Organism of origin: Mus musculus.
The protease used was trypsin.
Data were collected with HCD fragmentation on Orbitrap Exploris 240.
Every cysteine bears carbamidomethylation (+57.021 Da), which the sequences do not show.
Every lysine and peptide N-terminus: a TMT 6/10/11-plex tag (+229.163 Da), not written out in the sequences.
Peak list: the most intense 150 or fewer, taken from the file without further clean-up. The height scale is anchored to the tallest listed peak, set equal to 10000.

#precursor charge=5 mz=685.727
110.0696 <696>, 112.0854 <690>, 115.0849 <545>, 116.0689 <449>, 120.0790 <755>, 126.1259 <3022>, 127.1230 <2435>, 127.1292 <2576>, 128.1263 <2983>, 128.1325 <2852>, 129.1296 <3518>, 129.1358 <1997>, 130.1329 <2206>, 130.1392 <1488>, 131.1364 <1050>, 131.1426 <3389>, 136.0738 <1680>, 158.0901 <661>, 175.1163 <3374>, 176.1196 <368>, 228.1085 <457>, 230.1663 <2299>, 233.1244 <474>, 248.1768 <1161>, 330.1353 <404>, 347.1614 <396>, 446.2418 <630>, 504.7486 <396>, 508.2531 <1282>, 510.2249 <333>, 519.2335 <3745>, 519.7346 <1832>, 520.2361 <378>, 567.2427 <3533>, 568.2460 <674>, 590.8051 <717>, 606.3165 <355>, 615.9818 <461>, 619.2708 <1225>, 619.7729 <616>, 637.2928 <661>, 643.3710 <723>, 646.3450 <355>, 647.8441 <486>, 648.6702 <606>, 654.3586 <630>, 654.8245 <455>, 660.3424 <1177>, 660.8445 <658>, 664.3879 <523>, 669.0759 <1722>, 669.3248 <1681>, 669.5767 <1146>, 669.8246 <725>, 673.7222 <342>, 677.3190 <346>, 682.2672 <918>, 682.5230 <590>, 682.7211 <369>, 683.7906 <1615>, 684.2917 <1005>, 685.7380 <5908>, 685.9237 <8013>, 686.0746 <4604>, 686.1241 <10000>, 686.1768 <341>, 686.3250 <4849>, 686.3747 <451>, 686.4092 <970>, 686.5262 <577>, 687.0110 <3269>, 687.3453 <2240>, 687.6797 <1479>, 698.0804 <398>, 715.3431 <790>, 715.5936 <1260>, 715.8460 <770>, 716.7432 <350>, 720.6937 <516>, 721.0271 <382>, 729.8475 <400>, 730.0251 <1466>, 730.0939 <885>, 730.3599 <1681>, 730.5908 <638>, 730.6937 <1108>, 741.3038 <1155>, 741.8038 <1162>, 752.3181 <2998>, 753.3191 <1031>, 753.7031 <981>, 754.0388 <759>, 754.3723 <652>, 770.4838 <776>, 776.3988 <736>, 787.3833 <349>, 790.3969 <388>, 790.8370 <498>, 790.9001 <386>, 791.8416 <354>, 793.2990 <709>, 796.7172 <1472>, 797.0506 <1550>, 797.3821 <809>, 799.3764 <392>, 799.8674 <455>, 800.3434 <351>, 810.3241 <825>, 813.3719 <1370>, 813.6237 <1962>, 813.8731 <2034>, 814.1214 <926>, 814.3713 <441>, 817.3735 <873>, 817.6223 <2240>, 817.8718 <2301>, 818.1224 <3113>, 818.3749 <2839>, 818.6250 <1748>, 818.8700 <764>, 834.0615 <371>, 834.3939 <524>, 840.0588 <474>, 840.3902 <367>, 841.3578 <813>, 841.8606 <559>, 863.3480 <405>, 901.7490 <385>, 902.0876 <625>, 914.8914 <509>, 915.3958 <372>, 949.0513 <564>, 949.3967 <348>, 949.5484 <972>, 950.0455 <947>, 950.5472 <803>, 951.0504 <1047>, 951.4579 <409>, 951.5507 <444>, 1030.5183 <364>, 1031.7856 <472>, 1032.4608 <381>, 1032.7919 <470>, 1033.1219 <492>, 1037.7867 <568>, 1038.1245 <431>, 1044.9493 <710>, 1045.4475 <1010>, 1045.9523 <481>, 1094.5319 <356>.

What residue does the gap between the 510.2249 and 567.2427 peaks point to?
A gap of 57.0178 fits glycine (G), residue mass 57.0215.

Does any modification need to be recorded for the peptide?
Negative.

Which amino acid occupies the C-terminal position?
Arginine (R).

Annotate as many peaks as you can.
519.2335: y9^2+; 567.2427: y5; 129.1296: reporter ion; 131.1426: reporter ion; 175.1163: y1; 126.1259: reporter ion; 752.3181: b4; 128.1263: reporter ion; 128.1325: reporter ion; 127.1292: reporter ion; 127.1230: reporter ion; 230.1663: tag ion; 130.1329: reporter ion; 129.1358: reporter ion; 519.7346: y9^2+ iso1; 730.3599: b14^3+ iso1; 136.0738: Y immonium; 683.7906: y12^2+; 797.0506: b16^3+ iso1; 130.1392: reporter ion; 796.7172: b16^3+; 730.0251: b14^3+; 508.2531: b2; 619.2708: y11^2+; 660.3424: b7-17^2+; 741.8038: y13^2+ iso1; 741.3038: y13^2+; 730.6937: b14^3+ iso2; 131.1364: reporter ion; 753.3191: b4 iso1; 1045.4475: y18^2+ iso1; 684.2917: y12^2+ iso1; 753.7031: b15^3+; 682.2672: y6; 810.3241: y7; 841.3578: y15^2+; 797.3821: b16^3+ iso2; 754.0388: b15^3+ iso1; 120.0790: F immonium; 590.8051: b6^2+; 1044.9493: y18^2+; 793.2990: y7-17; 112.0854: R-17 immonium; 568.2460: y5 iso1; 158.0901: y1-17; 637.2928: b3; 660.8445: b7-17^2+ iso1; 754.3723: b15^3+ iso2; 446.2418: b7^3+; 619.7729: y11^2+ iso1; 648.6702: b12^3+; 841.8606: y15^2+ iso1; 914.8914: y16^2+; 790.8370: y14^2+; 1045.9523: y18^2+ iso2; 330.1353: y3-17; 347.1614: y3; 790.3969: b9-17^2+; 790.9001: b9-17^2+ iso1; 520.2361: y9^2+ iso2; 915.3958: y16^2+ iso1; 176.1196: y1 iso1; 1094.5319: b14^2+; 510.2249: y4

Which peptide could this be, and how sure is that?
{"YDEDAKRPYFTVDEAEARQDGYGDR": "99%"}

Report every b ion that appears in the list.
b2, b3, b4, b6, b7, b12, b14, b15 and b16.

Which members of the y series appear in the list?
y1, y3, y4, y5, y6, y7, y9, y11, y12, y13, y14, y15, y16 and y18.

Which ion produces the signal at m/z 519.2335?
The m/z 519.2335 peak is y9^2+, meaning the last 9 residues (ARQDGYGDR), charge 2+.

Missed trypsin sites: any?
Yes: after K6 and R18 (2 in all).